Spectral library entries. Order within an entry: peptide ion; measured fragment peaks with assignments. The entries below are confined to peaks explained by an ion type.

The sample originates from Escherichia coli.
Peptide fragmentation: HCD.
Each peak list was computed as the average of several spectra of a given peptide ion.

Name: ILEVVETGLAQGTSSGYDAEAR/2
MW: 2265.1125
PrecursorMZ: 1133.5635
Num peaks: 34
171.150 7 internal VV-CO
175.119 40 y1
199.145 8 internal VV
199.180 47 a2
215.140 6 internal LE-CO
227.175 75 b2
243.134 31 internal LE
246.156 45 y2
272.163 7 internal TGL
342.202 35 internal LEV
356.218 100 b3
375.199 8 y3
427.292 15 a4
441.271 21 internal LEVV
446.236 74 y4
455.287 39 b4
457.230 6 internal EVVE
554.356 12 b5
561.263 13 y5
781.349 16 y7
868.379 16 y8
955.413 23 y9
1056.462 16 y10
1113.480 72 y11
1223.535 7 y12-H2O
1224.517 19 y12-NH3
1241.541 47 y12
1312.576 77 y13
1425.659 20 y14
1482.682 56 y15
1583.729 49 y16
1694.777 10 y17-H2O
1712.773 46 y17
1811.841 24 y18
Match probability: 0.99